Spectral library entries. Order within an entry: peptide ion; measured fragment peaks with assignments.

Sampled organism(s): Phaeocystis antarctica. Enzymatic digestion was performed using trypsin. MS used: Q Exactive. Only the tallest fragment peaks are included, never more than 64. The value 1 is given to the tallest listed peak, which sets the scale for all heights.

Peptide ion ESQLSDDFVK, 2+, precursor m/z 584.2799
picco 84.045: 0.46 "imm(E-H2O)"
picco 84.081: 0.42 "imm(K-NH3)"
picco 86.092: 0.03
picco 86.097: 1.00 "imm(L/I)"
picco 87.055: 0.11
picco 88.040: 0.04 "imm(D)"
picco 92.006: 0.06
picco 101.071: 0.66 "imm(Q)"
picco 102.055: 0.30 "a1+"
picco 105.066: 0.03
picco 110.071: 0.09
picco 115.087: 0.04
picco 116.071: 0.05
picco 120.081: 0.64 "imm(F)"
picco 126.055: 0.11
picco 129.065: 0.12
picco 129.102: 0.43 "y1-H2O+"
picco 130.086: 0.20 "y1-NH3+"
picco 133.042: 0.03
picco 136.075: 0.41
picco 143.118: 0.27
picco 147.112: 0.44 "y1+"
picco 155.117: 0.08
picco 159.076: 0.09
picco 171.076: 0.19
picco 171.112: 0.19
picco 173.128: 0.17
picco 175.118: 0.18
picco 181.060: 0.09
picco 183.113: 0.04
picco 185.092: 0.04
picco 187.107: 0.03
picco 189.086: 0.13 "a2+"
picco 197.127: 0.19
picco 198.087: 0.13
picco 199.071: 0.14 "b2-H2O+"
picco 201.123: 0.16
picco 203.066: 0.03
picco 207.112: 0.08
picco 216.098: 0.13
picco 219.115: 0.13
picco 225.123: 0.04
picco 235.106: 0.09
picco 246.179: 0.16 "y2+"
picco 247.110: 0.03
picco 263.101: 0.04
picco 272.170: 0.04
picco 288.202: 0.03
picco 309.118: 0.43
picco 318.093: 0.17 "internal SDD"
picco 327.129: 0.37 "b3-H2O+"
picco 393.247: 0.09 "y3+"
picco 437.164: 0.08
picco 465.161: 0.14 "internal SDDF"
picco 467.237: 0.04 "y8-H2O++"
picco 508.276: 0.09 "y4+"
picco 572.303: 0.19
picco 623.296: 0.10 "y5+"
picco 710.331: 0.42 "y6+"
picco 745.327: 0.04
picco 823.421: 0.21 "y7+"
picco 824.413: 0.10
picco 852.417: 0.03
picco 869.470: 0.07
Confidence in the match: high, 99%

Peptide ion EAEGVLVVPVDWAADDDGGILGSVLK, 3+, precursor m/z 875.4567
picco 183.112: 0.07
picco 183.148: 0.20
picco 187.070: 0.08
picco 197.127: 0.10
picco 199.107: 0.05
picco 199.180: 0.05
picco 200.139: 0.06
picco 201.086: 0.06 "b2+"
picco 201.122: 0.25
picco 211.143: 0.09
picco 212.101: 0.08
picco 213.158: 0.18
picco 215.138: 0.06 "y4-NH3++"
picco 217.131: 0.06
picco 218.147: 0.04
picco 226.117: 0.09
picco 226.154: 0.05
picco 228.132: 0.07 "internal GGI"
picco 229.117: 0.22
picco 231.078: 0.06
picco 240.133: 0.11
picco 242.149: 0.12
picco 243.133: 0.08
picco 254.147: 0.10
picco 260.194: 0.06 "y2+"
picco 261.153: 0.06
picco 268.164: 0.07
picco 274.118: 0.05
picco 312.155: 0.37 "internal PVD"
picco 325.186: 0.09
picco 339.162: 0.06
picco 342.200: 0.06
picco 369.136: 0.06 "b4-H2O+"
picco 371.190: 0.08
picco 383.189: 0.06
picco 440.212: 0.08
picco 468.204: 0.09 "b5-H2O+"
picco 486.214: 0.09 "b5+"
picco 498.232: 0.06 "internal PVDW"
picco 502.254: 0.06
picco 503.314: 0.20 "y5+"
picco 571.287: 0.08
picco 581.291: 0.08 "b6-H2O+"
picco 599.305: 0.20 "b6+"
picco 616.400: 0.24 "y6+"
picco 684.364: 0.09
picco 698.360: 0.20 "b7+"
picco 797.437: 0.07 "b8+"
picco 843.524: 0.11 "y9+"
picco 853.524: 1.00
picco 949.962: 0.08
picco 950.450: 0.12
picco 1029.498: 0.26
picco 1073.578: 0.11 "y11+"
picco 1188.603: 0.30 "y12+"
picco 1259.640: 0.35 "y13+"
picco 1330.678: 0.18 "y14+"
Confidence in the match: high, 99%

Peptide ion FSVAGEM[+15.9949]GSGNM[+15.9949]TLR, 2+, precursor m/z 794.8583
picco 115.086: 0.06
picco 120.081: 0.51 "imm(F)"
picco 129.066: 0.07 "internal AG"
picco 129.102: 0.37
picco 136.075: 0.15
picco 141.066: 0.07
picco 143.081: 0.09
picco 148.060: 0.07
picco 159.112: 0.15 "internal SV-CO"
picco 169.097: 0.09 "internal SV-H2O"
picco 171.112: 0.06 "internal VA"
picco 175.118: 0.58 "y1+"
picco 187.108: 0.14 "internal SV"
picco 191.086: 0.06
picco 203.066: 0.08
picco 204.133: 0.08
picco 207.113: 0.29 "a2+"
picco 212.103: 0.08
picco 213.087: 0.06
picco 217.097: 0.27 "b2-H2O+"
picco 219.080: 0.13
picco 227.103: 0.07
picco 235.108: 0.50 "b2+"
picco 240.096: 0.12 "internal AGE-H2O"
picco 240.135: 0.09 "internal SVA-H2O"
picco 258.108: 0.29 "internal AGE"
picco 258.146: 0.07 "internal SVA"
picco 259.092: 0.11
picco 288.202: 0.08 "y2+"
picco 293.079: 0.13
picco 297.156: 0.11
picco 298.140: 0.11
picco 316.166: 1.00 "b3-H2O+"
picco 334.105: 0.10 "internal GEM[+15.9949]"
picco 334.176: 0.16 "b3+"
picco 363.198: 0.08
picco 369.178: 0.09
picco 371.228: 0.08
picco 388.152: 0.13
picco 389.247: 0.12 "y3+"
picco 398.199: 0.09
picco 497.280: 0.12
picco 499.723: 0.11 "y9++"
picco 552.260: 0.09
picco 586.750: 0.09
picco 592.752: 0.10 "y11++"
picco 596.269: 0.13
picco 707.354: 0.12 "y6+"
picco 730.383: 0.13 "y7-CH4SO+"
picco 787.403: 0.48 "y8-CH4SO+"
picco 837.425: 0.11
picco 851.403: 0.71 "y8+"
picco 870.436: 0.13
picco 934.446: 0.42 "y9-CH4SO+"
picco 998.443: 0.31 "y9+"
picco 1056.502: 0.44
picco 1063.478: 0.29 "y10-CH4SO+"
picco 1120.503: 0.59 "y11-CH4SO+"
picco 1127.545: 0.37
picco 1184.510: 0.50 "y11+"
picco 1191.556: 0.36
picco 1224.633: 0.16
picco 1255.539: 0.15 "y12+"
picco 1269.643: 0.11
Confidence in the match: high, 99%